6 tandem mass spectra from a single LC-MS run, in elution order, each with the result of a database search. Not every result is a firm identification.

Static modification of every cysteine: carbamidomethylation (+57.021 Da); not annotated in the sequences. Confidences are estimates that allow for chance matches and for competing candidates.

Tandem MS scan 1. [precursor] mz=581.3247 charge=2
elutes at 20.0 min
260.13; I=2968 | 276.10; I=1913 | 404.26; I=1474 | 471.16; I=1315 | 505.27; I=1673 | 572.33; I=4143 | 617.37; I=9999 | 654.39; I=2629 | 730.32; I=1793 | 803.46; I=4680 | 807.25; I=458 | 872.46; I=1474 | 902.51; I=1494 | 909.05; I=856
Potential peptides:
1. TGTVWNVTKR | probable, 90%
Peak annotations:
mz,ion
617.37,y5
803.46,y6
260.13,b3
902.51,y7
404.26,y3

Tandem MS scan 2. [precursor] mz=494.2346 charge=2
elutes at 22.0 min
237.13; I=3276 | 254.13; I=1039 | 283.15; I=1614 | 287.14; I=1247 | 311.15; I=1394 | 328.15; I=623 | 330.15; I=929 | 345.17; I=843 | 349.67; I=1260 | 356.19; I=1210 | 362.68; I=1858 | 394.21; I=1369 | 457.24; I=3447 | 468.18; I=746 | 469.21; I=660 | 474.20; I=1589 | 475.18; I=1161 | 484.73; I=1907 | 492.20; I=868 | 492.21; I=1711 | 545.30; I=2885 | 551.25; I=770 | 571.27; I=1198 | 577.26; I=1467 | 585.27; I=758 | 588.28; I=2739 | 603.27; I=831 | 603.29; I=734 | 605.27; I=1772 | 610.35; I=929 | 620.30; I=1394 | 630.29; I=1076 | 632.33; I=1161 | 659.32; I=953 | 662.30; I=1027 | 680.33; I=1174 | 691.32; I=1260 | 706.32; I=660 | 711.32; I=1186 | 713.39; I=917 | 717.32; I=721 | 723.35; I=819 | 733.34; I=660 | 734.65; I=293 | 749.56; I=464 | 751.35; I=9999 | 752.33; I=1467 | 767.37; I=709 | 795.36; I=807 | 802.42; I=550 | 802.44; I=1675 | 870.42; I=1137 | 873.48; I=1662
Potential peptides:
1. MKQAEYFA | likely, 70%
Peak annotations:
mz,ion
751.35,b6
457.24,internal KQAE
237.13,y2
588.28,b5
723.35,a6
733.34,b6-18

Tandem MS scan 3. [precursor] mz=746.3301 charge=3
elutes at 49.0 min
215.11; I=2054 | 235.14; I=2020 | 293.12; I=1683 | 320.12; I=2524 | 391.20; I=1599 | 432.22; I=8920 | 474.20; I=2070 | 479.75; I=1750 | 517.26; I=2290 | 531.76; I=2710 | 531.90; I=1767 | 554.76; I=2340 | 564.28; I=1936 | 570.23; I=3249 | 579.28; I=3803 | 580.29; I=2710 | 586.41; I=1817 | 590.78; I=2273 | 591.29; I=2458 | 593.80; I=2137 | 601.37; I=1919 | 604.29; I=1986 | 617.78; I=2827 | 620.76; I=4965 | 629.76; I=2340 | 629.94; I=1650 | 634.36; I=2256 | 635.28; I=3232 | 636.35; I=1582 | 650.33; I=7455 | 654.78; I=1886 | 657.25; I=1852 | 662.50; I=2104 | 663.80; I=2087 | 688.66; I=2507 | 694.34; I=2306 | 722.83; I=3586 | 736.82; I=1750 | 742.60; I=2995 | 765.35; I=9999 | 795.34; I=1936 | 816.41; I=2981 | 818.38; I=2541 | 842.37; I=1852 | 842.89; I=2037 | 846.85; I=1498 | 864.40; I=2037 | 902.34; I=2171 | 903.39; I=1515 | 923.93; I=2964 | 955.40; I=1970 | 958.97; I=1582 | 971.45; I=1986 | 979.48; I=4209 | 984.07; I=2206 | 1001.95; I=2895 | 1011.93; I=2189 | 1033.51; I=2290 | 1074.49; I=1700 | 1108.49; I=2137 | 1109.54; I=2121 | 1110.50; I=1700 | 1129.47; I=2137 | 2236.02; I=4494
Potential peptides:
1. VDLDKSSAYECGFDAFGEAR | probable, 90%
Peak annotations:
mz,ion
765.35,y7
432.22,y4
650.33,y6
620.76,y11-18(2+)
979.48,b9
579.28,y5
816.41,b8
320.12,internal GFD
554.76,b10(2+)
629.76,y11(2+)
1011.93,y18(2+)
1108.49,b10
1129.47,y10
955.40,y17(2+)
654.78,b12-17(2+)
736.82,b13(2+)
903.39,b16(2+)

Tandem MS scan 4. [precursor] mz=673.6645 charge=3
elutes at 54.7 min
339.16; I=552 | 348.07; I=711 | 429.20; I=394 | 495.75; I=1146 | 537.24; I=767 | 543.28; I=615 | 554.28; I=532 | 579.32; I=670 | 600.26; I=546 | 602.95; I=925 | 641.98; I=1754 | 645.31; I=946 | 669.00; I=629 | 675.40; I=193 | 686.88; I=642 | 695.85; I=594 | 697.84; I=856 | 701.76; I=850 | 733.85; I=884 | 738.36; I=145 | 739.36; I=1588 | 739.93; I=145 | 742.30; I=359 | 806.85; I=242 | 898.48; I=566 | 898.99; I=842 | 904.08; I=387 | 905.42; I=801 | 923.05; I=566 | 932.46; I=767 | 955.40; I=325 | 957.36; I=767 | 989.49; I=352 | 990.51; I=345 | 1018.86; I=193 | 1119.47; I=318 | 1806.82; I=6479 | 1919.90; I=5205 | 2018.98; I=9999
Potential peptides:
1. VLDDVSTHYHNLATMFR | probable, 90%
Peak annotations:
mz,ion
2018.98,precursor
1806.82,y15
1919.90,y16
739.36,y12(2+)
645.31,y10(2+)
602.95,y15(3+)
697.84,b12(2+)
537.24,y4-17
554.28,y4
989.49,y8

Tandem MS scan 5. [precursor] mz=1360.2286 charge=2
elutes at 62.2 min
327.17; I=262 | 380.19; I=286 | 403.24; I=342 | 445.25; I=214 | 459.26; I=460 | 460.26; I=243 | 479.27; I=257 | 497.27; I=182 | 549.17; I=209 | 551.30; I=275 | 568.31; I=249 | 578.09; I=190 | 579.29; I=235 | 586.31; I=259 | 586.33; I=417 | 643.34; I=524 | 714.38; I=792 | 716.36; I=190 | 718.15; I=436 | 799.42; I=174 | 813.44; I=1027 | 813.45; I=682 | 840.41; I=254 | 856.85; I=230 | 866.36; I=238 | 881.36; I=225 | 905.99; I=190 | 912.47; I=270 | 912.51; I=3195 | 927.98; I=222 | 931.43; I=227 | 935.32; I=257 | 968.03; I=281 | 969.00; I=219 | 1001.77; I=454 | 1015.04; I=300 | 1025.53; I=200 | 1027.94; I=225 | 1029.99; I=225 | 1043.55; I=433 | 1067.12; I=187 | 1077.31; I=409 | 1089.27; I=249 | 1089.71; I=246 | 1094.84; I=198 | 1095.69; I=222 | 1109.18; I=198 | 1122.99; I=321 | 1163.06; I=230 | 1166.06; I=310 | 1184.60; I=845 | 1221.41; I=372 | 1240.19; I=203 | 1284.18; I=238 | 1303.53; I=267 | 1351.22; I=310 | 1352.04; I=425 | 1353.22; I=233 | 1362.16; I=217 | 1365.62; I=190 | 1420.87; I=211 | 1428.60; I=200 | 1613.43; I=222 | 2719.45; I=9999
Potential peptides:
1. SGSIVAAGAVVPPNTTIPSGQVWAGSPAK | probable, 90%
Peak annotations:
mz,ion
2719.45,precursor
912.51,b11
813.44,b10
1184.60,y12
714.38,b9
643.34,b8
459.26,y5
1351.22,precursor-18(2+)
327.17,b4-18
586.31,b7
568.31,b7-18
497.27,b6-18

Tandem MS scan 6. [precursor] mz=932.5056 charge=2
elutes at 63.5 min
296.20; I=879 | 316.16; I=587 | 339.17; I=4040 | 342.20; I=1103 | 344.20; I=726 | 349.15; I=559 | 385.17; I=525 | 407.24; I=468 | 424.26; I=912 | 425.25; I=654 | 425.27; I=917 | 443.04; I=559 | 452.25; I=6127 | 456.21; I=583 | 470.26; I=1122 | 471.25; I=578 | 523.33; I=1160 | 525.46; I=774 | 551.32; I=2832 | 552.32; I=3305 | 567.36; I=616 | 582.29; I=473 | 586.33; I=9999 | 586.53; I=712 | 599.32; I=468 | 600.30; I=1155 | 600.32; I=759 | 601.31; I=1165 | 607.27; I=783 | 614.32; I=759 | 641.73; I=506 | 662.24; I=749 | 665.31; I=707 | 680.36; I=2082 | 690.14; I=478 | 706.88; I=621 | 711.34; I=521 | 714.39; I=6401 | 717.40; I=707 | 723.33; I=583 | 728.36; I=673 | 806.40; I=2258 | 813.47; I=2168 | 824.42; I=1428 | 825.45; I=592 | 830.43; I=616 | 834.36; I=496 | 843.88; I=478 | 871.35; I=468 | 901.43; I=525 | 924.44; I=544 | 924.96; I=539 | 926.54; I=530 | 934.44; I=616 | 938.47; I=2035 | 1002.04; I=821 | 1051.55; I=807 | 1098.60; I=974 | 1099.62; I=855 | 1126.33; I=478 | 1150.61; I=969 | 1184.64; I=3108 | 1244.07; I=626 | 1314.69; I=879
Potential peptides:
1. QPSQVGAGVGVAVAGTPRGR | possible, 45%
Peak annotations:
mz,ion
586.33,y5
714.39,y7
806.40,b9-18
813.47,y8
824.42,b9
1150.61,b13
1051.55,b12

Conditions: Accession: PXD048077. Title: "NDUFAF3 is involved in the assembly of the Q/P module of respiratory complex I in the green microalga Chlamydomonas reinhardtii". Biological source: Chlamydomonas reinhardtii. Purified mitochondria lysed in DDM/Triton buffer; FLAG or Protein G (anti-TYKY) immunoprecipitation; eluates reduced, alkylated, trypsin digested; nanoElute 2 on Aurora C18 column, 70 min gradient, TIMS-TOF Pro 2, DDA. Recorded for this sample: material: purified mitochondria; extract: immunoprecipitation eluate. Proteins were proteolysed with trypsin. The instrument used was Q Exactive.